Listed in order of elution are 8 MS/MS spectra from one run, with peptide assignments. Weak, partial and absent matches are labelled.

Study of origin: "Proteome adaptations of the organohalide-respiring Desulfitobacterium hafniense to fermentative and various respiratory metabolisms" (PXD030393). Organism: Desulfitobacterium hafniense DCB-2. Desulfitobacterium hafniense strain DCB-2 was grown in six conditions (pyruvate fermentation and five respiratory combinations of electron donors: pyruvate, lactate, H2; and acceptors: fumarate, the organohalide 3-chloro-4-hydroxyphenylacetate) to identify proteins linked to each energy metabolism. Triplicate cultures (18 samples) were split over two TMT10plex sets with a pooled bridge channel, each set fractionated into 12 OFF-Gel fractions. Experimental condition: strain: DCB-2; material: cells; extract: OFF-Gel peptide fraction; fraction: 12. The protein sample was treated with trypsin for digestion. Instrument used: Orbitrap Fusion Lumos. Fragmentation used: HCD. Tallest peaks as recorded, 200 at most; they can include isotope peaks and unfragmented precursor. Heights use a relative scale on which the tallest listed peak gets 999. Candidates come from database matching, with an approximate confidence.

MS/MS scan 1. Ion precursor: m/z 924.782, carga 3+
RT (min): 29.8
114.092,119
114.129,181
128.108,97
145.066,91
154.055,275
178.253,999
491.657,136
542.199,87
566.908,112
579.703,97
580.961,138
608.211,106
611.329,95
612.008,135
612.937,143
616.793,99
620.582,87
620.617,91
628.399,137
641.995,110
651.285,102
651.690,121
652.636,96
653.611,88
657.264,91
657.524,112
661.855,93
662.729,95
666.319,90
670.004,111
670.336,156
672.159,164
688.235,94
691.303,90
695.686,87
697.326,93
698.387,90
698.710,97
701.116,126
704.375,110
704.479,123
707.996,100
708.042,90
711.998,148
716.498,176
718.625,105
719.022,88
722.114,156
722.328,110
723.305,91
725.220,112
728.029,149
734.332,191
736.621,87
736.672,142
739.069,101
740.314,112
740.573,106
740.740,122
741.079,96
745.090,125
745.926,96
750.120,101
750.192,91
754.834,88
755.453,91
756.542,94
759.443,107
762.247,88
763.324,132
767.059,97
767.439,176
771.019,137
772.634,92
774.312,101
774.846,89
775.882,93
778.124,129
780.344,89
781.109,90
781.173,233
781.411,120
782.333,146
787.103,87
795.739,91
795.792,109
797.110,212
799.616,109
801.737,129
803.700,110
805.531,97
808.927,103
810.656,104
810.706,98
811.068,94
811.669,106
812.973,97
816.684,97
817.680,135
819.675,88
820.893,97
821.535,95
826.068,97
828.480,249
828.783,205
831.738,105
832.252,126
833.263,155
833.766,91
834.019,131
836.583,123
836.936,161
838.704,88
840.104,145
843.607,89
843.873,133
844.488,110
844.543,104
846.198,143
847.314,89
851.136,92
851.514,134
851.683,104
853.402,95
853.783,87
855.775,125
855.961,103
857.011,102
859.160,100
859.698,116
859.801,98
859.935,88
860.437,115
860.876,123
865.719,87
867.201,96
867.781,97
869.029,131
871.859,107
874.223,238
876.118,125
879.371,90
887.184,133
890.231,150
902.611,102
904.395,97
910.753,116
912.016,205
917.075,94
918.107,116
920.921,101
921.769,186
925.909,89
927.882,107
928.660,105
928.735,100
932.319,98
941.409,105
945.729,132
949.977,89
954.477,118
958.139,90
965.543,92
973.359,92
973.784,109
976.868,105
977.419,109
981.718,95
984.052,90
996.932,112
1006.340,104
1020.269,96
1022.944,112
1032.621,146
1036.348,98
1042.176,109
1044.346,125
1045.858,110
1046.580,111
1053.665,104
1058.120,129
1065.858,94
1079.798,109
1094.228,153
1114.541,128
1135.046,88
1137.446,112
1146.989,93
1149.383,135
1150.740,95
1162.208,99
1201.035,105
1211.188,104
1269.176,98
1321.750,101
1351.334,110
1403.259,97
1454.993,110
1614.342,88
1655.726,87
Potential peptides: not identified
Precursor neutral mass: 2771.324 Da

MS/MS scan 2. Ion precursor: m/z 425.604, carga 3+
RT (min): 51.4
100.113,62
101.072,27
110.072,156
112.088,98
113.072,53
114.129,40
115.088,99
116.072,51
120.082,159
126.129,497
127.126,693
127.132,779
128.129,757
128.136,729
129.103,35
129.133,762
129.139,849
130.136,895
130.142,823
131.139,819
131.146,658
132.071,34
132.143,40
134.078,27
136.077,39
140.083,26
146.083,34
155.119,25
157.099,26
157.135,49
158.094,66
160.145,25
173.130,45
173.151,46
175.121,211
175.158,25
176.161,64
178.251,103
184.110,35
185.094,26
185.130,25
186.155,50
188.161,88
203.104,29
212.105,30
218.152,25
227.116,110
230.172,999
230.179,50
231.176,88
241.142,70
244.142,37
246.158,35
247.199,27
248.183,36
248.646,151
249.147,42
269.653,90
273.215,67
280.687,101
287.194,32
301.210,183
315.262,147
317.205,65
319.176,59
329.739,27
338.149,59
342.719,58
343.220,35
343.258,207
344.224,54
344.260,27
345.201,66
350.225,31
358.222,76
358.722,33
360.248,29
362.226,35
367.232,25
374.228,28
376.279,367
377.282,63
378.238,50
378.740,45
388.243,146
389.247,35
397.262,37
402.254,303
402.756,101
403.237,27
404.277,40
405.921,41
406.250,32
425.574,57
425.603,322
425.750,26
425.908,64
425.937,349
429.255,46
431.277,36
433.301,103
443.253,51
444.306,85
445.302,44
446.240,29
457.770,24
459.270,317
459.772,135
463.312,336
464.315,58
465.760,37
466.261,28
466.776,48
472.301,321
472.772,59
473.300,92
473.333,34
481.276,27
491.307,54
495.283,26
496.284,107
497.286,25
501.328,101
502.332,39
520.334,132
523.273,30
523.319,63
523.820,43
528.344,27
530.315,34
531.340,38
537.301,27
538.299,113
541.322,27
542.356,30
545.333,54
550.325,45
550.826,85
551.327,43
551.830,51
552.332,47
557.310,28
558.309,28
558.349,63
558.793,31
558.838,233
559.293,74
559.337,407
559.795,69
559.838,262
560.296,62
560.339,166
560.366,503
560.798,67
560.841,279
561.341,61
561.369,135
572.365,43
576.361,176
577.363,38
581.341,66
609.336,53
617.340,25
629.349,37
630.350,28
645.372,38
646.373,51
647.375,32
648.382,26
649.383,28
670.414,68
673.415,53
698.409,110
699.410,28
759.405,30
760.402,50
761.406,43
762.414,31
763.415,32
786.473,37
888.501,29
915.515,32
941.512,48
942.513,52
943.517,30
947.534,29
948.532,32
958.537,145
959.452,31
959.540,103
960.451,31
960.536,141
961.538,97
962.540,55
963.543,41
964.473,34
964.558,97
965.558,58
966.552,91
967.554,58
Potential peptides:
#1 [TMT6plex]-IESRPSK[TMT6plex] (confidence 0.85)
Chemical formula: C50[13C]8H101N13[15N]2O16
Cleavages seen: 6 of 6
Organism: Desulfitobacterium hafniense
Precursor neutral mass: 1273.790 Da
Order not fixed by the main ion series: none
Identified fragments: 376.279 y1 | 463.312 y2 | 560.366 y3 | 280.687 y3++ | 402.254 y5++ | 466.776 y6++ | 343.258 b1 | 472.301 b2 | 559.337 b3 | 358.222 b4++ | 445.302 y2-H2O | 542.356 y3-H2O | 350.225 y4-NH3++ | 786.473 y5-NH3 | 915.515 y6-NH3 | 457.770 y6-H2O++ | 541.322 b3-H2O | 698.409 b4-NH3 | 315.262 a1 | 444.306 a2 | 531.340 a3 | 425.603 parent+++ | 112.088 immonium R-NH3 | 230.172 cleaved tag | 126.129 reporter | 127.126 reporter | 127.132 reporter | 128.129 reporter | 128.136 reporter | 129.133 reporter | 129.139 reporter | 130.136 reporter | 130.142 reporter | 131.139 reporter | 131.146 reporter | 132.143 reporter isotope | 231.176 cleaved tag isotope | 344.260 b1 isotope | 358.722 b4++ isotope | 377.282 y1 isotope | 402.756 y5++ isotope | 425.937 parent+++ isotope | 464.315 y2 isotope | 699.410 b4-NH3 isotope

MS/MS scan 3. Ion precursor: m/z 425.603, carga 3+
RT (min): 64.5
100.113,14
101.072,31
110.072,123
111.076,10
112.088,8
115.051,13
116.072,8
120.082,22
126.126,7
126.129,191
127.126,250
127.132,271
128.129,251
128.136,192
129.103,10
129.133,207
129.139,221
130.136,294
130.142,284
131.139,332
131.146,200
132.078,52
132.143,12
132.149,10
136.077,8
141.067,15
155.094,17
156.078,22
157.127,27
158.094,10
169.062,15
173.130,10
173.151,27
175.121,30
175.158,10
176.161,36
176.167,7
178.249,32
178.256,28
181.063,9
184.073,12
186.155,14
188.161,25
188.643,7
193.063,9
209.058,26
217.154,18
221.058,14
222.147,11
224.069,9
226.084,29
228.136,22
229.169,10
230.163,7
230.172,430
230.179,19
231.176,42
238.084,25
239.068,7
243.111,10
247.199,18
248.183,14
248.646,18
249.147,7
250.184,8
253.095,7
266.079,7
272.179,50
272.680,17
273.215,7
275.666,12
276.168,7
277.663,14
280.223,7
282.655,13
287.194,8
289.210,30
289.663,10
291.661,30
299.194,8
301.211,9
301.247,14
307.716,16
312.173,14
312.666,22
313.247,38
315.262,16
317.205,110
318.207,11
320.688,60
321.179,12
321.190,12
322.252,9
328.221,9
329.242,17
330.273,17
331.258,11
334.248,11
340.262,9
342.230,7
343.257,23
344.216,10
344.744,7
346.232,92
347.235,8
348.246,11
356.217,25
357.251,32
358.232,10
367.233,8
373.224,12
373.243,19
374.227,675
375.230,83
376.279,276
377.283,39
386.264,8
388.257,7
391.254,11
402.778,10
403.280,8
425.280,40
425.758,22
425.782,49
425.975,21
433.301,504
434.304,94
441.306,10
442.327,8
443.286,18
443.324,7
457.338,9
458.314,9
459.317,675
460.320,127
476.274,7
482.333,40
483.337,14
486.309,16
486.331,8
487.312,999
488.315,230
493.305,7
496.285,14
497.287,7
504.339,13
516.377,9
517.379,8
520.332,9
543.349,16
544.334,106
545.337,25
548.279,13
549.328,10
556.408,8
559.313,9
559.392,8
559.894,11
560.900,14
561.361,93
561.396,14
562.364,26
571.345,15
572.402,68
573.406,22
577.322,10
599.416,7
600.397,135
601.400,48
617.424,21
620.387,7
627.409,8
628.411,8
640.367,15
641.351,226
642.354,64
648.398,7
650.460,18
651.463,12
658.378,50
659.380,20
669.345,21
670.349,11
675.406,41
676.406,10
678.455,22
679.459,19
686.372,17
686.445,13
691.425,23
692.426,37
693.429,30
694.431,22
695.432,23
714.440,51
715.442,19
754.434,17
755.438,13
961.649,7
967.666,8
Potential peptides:
#1 [TMT6plex]-SGLINQGK[TMT6plex] (confidence 0.98)
Chemical formula: C50[13C]8H101N13[15N]2O16
Cleavages seen: 7 of 7
Organism: Desulfitobacterium hafniense
Precursor neutral mass: 1273.787 Da
Order not fixed by the main ion series: none
Identified fragments: 376.279 y1 | 188.643 y1++ | 433.301 y2 | 217.154 y2++ | 561.361 y3 | 675.406 y4 | 317.205 b1 | 374.227 b2 | 487.312 b3 | 600.397 b4 | 714.440 b5 | 543.349 y3-H2O | 544.334 y3-NH3 | 658.378 y4-NH3 | 356.217 b2-H2O | 289.210 a1 | 346.232 a2 | 459.317 a3 | 572.402 a4 | 686.445 a5 | 228.136 IN internal | 243.111 NQ internal | 101.072 immonium Q | 230.172 cleaved tag | 126.126 reporter | 126.129 reporter | 127.126 reporter | 127.132 reporter | 128.129 reporter | 128.136 reporter | 129.133 reporter | 129.139 reporter | 130.136 reporter | 130.142 reporter | 131.139 reporter | 131.146 reporter | 132.143 reporter isotope | 132.149 reporter isotope | 231.176 cleaved tag isotope | 318.207 b1 isotope | 347.235 a2 isotope | 375.230 b2 isotope | 377.283 y1 isotope | 434.304 y2 isotope | 460.320 a3 isotope | 488.315 b3 isotope | 545.337 y3-NH3 isotope | 562.364 y3 isotope | 573.406 a4 isotope | 601.400 b4 isotope | 659.380 y4-NH3 isotope | 676.406 y4 isotope | 715.442 b5 isotope

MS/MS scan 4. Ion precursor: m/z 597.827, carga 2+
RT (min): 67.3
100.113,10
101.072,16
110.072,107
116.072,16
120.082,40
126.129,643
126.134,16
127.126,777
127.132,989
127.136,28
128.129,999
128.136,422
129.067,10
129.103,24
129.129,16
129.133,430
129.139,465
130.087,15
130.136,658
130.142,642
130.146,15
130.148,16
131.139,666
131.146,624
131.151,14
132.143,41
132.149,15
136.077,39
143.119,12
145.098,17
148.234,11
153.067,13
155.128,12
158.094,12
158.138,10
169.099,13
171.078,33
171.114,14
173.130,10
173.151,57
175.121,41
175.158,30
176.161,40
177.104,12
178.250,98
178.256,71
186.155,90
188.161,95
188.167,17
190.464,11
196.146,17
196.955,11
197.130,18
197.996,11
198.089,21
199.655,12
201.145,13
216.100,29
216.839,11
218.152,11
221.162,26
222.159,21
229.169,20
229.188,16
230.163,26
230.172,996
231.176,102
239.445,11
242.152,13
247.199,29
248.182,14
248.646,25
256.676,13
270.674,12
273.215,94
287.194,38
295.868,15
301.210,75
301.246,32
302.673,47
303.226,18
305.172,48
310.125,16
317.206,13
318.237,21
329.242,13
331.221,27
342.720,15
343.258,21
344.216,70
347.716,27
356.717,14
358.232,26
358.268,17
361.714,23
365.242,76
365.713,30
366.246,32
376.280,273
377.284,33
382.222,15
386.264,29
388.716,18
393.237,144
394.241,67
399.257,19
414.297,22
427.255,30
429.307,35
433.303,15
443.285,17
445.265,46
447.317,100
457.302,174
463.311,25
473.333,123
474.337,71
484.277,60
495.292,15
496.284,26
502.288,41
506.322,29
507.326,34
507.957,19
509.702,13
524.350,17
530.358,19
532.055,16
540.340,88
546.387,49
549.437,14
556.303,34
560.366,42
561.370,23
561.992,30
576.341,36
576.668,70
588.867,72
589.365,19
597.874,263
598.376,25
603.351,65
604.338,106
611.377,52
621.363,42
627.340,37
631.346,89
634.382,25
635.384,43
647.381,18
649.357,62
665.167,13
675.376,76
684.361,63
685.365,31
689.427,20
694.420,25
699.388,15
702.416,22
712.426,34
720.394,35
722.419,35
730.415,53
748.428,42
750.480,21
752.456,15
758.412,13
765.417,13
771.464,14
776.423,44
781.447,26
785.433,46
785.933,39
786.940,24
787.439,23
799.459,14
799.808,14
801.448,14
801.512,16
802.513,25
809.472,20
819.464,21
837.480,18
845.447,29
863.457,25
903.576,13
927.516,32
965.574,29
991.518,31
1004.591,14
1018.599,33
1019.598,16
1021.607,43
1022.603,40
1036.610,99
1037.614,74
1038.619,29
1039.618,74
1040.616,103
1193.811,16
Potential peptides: no reliable match
Precursor neutral mass: 1193.639 Da

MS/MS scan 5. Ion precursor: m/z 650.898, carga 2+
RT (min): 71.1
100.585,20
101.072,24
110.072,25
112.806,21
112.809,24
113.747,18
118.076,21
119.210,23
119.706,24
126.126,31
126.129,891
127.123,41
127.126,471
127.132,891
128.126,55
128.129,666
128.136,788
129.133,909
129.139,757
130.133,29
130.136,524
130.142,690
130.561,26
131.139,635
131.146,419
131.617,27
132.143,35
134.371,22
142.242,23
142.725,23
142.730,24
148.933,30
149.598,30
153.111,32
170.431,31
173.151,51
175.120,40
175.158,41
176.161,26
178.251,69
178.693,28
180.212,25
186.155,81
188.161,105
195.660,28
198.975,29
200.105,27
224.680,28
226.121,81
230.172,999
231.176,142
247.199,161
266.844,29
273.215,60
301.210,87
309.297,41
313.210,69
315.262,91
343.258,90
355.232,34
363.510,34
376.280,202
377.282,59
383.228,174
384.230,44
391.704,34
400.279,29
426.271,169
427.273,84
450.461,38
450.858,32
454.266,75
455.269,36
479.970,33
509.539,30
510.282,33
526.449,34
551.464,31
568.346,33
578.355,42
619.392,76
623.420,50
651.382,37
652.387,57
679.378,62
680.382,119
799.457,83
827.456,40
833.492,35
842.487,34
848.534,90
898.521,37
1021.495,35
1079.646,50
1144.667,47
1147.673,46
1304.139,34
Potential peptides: no peptide assigned
Precursor neutral mass: 1299.781 Da

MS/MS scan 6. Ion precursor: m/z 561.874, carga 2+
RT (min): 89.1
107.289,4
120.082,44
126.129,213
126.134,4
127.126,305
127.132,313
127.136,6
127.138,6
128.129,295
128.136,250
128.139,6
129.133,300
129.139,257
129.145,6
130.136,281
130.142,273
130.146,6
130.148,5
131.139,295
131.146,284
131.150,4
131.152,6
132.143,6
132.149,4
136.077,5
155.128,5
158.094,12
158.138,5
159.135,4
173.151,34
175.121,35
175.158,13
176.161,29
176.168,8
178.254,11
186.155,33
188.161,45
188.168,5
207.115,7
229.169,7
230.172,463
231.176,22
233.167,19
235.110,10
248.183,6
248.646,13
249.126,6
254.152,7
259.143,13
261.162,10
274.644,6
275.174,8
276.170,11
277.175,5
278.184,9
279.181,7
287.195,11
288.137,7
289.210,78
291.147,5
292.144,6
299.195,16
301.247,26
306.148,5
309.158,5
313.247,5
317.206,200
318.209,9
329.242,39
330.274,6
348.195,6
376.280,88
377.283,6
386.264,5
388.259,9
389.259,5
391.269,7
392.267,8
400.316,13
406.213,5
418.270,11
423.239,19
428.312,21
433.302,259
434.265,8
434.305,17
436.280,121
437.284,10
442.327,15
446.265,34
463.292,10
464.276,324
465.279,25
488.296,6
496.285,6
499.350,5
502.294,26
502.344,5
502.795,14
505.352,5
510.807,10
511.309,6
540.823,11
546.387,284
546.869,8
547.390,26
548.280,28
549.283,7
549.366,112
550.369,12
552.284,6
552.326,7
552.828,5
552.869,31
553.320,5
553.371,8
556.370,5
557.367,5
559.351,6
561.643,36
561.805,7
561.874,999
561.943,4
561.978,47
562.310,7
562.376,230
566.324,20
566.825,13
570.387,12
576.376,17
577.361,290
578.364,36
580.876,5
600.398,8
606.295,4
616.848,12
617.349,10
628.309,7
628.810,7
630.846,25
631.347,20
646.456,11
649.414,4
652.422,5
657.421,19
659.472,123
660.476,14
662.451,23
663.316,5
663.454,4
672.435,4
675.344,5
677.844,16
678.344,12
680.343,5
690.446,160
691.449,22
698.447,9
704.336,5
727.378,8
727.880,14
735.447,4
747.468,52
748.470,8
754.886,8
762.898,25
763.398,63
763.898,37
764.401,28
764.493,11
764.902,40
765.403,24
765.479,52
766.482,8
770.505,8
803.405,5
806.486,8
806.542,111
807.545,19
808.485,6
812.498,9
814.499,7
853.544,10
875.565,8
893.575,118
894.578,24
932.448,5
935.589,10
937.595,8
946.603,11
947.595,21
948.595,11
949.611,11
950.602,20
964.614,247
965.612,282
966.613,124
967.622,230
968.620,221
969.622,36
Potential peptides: no peptide assigned
Precursor neutral mass: 1121.733 Da

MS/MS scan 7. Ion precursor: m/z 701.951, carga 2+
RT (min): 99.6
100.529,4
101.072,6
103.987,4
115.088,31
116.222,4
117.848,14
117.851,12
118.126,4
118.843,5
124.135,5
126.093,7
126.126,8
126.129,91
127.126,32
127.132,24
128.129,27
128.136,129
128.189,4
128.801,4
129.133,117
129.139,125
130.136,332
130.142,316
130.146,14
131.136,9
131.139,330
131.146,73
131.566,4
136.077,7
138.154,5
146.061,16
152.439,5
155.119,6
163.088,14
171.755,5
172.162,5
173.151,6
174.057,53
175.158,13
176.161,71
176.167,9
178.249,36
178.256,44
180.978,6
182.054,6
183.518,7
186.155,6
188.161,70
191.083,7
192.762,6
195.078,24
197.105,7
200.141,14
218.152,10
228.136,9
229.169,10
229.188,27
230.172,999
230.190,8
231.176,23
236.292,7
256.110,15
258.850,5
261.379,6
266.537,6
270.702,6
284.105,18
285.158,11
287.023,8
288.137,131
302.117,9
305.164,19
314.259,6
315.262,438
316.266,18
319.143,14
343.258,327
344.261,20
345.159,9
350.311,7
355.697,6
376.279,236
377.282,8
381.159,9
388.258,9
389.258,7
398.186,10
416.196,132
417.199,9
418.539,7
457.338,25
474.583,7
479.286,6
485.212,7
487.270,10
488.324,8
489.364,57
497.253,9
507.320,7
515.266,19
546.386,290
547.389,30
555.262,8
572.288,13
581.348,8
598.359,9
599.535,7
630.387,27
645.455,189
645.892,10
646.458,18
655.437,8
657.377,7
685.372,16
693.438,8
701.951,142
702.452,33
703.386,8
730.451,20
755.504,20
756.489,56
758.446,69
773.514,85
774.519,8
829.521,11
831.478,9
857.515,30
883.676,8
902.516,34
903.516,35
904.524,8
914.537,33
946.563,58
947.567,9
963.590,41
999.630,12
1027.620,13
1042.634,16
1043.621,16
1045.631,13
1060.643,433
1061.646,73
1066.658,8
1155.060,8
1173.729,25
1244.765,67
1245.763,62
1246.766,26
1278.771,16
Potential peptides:
#1 [TMT6plex]-LAAQPFGLK[TMT6plex] (confidence 0.30)
Precursor neutral mass: 1401.887 Da
Identified fragments: 376.279 y1 | 489.364 y2 | 546.386 y3 | 1060.643 y8 | 343.258 b1 | 857.515 b6 | 914.537 b7 | 1027.620 b8 | 1043.621 y8-NH3 | 315.262 a1 | 457.338 a3 | 829.521 a6 | 999.630 a8 | 693.438 parent-NH3++ | 701.951 parent++ | 101.072 immonium Q | 230.172 cleaved tag | 126.126 reporter | 126.129 reporter | 127.126 reporter | 127.132 reporter | 128.129 reporter | 128.136 reporter | 129.133 reporter | 129.139 reporter | 130.136 reporter | 130.142 reporter | 130.146 reporter | 131.136 reporter | 131.139 reporter | 131.146 reporter | 231.176 cleaved tag isotope | 316.266 a1 isotope | 344.261 b1 isotope | 377.282 y1 isotope | 547.389 y3 isotope | 702.452 parent++ isotope | 1061.646 y8 isotope

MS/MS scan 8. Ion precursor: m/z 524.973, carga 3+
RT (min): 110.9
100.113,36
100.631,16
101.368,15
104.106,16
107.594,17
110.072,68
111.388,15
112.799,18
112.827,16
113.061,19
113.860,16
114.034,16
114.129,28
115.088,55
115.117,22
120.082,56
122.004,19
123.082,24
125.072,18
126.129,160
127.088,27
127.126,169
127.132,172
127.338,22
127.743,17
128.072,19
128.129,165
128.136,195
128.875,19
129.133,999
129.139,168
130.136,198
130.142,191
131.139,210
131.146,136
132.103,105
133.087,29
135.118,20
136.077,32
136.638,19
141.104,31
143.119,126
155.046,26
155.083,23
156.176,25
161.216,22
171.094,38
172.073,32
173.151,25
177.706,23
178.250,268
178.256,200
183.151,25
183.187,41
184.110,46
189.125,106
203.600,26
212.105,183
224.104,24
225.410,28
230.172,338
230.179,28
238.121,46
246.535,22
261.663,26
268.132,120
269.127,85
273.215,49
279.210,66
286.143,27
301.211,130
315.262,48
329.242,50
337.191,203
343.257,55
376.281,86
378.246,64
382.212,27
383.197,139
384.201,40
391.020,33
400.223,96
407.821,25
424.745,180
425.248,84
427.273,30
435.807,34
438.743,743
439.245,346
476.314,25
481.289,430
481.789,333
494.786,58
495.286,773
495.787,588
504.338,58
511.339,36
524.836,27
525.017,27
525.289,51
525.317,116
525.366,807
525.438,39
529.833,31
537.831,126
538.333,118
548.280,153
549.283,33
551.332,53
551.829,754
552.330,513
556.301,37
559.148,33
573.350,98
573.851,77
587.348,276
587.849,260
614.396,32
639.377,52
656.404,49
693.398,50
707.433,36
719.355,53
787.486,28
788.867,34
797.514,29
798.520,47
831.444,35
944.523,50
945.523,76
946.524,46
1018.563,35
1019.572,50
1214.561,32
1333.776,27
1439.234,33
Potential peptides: unknown
Precursor neutral mass: 1571.897 Da